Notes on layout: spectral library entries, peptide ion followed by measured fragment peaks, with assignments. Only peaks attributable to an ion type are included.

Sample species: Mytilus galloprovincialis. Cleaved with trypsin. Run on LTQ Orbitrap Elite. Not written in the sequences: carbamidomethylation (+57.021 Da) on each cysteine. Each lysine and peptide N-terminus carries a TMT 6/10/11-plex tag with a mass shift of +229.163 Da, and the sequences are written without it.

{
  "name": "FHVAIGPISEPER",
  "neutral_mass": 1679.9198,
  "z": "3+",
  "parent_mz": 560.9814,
  "peaks": [[110.071,33,"H immonium"],[120.081,17,"F immonium"],[175.119,33,"y(1)"],[230.170,44,"intact tag"],[377.239,34,"b(1)"],[384.188,23,"y(3)-NH3"],[401.215,17,"y(3)"],[486.304,17,"a(2)"],[514.298,100,"b(2)"],[613.367,22,"b(3)"],[617.289,24,"y(5)"],[684.401,22,"b(4)"],[730.376,19,"y(6)"],[827.425,9,"y(7)"],[884.447,23,"y(8)"],[997.528,5,"y(9)"]]
}
Assignment confidence: 0.99

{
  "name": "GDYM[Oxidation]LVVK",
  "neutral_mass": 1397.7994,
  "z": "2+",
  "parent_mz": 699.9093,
  "peaks": [[136.076,11,"Y immonium"],[230.170,99,"intact tag"],[287.191,8,"b(1)"],[374.224,15,"a(2)"],[376.276,46,"y(1)"],[402.218,80,"b(2)"],[475.344,40,"y(2)"],[537.286,100,"a(3)"],[565.282,25,"b(3)"],[574.413,27,"y(3)"],[648.319,53,"b(4)-CH4SO"],[687.497,21,"y(4)"],[761.404,73,"b(5)-CH4SO"],[770.533,17,"y(5)-CH4SO"],[860.471,61,"b(6)-CH4SO"],[933.593,12,"y(6)-CH4SO"],[959.542,26,"b(7)-CH4SO"]]
}
Assignment confidence: 0.99